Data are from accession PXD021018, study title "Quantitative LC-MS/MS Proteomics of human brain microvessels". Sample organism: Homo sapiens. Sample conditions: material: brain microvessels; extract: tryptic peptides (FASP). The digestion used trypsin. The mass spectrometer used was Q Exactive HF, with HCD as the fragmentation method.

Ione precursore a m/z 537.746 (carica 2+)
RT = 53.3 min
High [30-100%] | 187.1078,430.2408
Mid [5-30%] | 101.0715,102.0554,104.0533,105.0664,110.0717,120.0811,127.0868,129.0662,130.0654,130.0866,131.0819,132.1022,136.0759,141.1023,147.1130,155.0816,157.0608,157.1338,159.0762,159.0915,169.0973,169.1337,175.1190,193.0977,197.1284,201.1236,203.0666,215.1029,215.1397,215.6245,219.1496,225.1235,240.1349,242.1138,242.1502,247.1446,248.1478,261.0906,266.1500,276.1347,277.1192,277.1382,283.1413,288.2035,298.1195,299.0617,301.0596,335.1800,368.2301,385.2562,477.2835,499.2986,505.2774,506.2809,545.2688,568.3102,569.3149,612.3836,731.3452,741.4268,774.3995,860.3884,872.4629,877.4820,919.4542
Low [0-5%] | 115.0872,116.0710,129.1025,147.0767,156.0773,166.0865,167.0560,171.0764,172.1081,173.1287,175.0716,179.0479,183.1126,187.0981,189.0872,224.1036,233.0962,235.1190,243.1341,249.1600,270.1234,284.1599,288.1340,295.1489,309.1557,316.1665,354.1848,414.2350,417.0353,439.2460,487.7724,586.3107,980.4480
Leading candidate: DVEWDPTGR (98%)
Mods: none; Calculated monoisotopic mass: 1073.4778 Da; Bond coverage: 5 of 8; Protein's organism: Homo sapiens; Specificity: one end was not made by the enzyme; Stretches of unproven order: D1-V2, P6-G8
Peaks accounted for: 175.12 [y1], 430.24 [y4], 215.62 [y4^2], 545.27 [y5], 731.35 [y6], 860.39 [y7], 215.10 [b2], 187.11 [a2], 102.06 [imm. E], 159.09 [imm. W]